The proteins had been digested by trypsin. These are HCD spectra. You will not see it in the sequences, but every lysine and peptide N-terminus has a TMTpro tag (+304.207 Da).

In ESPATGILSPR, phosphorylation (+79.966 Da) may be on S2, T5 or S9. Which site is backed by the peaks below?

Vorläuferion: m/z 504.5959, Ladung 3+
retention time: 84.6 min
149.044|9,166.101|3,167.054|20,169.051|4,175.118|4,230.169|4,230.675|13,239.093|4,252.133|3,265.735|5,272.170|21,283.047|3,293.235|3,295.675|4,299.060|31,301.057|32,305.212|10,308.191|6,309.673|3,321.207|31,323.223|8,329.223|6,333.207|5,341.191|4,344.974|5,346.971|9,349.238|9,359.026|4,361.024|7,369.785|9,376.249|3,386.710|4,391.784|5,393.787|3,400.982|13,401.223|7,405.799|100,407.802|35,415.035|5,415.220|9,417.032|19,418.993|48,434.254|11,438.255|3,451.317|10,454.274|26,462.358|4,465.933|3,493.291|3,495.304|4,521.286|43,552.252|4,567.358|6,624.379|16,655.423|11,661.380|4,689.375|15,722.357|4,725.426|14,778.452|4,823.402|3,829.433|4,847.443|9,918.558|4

y4 at 552.252, y6 at 722.357 and b6 at 847.443: consistent with S9, not with T5. b2 at 521.286, b4 at 689.375 and b6 at 847.443: consistent with S9, not with S2. The modification is placed on S9, which gives ESPATGILS[Phospho]PR.

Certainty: 0.99
What each peak is: y1 = 175.118, y2 = 272.170, cleaved tag = 305.212, y3-98 = 341.191, b1 = 434.254, y4-98 = 454.274, a2 = 493.291, b2 = 521.286, y4 = 552.252, y5-98 = 567.358, y6-98 = 624.379, a4 = 661.380, b4 = 689.375, y6 = 722.357, y7-98 = 725.426, y7 = 823.402, b6-18 = 829.433, b6 = 847.443